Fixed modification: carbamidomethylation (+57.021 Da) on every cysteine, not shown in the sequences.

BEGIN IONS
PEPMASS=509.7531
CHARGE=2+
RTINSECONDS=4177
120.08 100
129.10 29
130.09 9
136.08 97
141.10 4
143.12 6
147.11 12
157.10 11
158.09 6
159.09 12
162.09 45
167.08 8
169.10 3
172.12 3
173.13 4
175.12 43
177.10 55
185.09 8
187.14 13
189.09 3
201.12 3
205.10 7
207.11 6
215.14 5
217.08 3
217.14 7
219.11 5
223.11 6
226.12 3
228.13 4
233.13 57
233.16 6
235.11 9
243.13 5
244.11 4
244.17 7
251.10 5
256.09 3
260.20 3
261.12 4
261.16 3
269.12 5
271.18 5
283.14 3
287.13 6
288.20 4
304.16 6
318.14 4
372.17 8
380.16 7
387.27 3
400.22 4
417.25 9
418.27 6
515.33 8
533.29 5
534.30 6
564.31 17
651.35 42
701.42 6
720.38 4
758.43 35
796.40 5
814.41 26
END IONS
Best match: GFYSFLER
Confidence: 0.99
Competing matches: none found
Modifications: none; Formula: C49H67N11O13; Theoretical neutral mass: 1017.4920 Da; Error: -0.3 ppm; Share of listed intensity explained: 55%; Bond coverage: 6 of 7; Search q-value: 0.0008
Fragment assignments: 120.08 immonium F; 136.08 immonium Y; 158.09 y1-NH3; 175.12 y1; 177.10 a2; 205.10 b2; 207.11 internal-SF-CO; 215.14 internal-LE-CO; 223.11 internal-YS-CO; 233.16 internal-FL-CO; 235.11 internal-SF; 243.13 internal-LE; 251.10 internal-YS; 261.16 internal-FL; 287.13 y2-NH3; 304.16 y2; 400.22 y3-NH3; 417.25 y3; 564.31 y4; 651.35 y5; 796.40 y6-H2O; 814.41 y6

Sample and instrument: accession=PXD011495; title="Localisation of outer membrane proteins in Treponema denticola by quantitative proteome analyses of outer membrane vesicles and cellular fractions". The sample analysed here came from Treponema denticola ATCC 35405. Experimental condition: strain: ATCC 35405. For digestion, trypsin was used. The peptides were measured on Q Exactive.